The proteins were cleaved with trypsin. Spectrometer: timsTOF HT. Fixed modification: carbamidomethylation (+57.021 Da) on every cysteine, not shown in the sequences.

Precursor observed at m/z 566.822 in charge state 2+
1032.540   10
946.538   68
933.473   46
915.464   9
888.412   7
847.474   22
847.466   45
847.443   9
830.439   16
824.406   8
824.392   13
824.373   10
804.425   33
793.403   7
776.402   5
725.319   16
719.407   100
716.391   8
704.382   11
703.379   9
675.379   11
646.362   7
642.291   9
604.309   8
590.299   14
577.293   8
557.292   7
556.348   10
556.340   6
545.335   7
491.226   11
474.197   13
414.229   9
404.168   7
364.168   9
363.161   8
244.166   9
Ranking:
  SVVQYQAIPK	very high, 99%
Modified residues: none
Formula: C52H85N13O15
Monoisotopic mass: 1131.6288 Da
Explained intensity: 47%
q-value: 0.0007
Identified fragments:
ion	m/z
y2	244.17
y5	556.35
y6	719.41
y7	847.47
y8	946.54
b4	414.23
b5	577.29
b7	776.40
y7-NH3	830.44
int. QYQA	491.23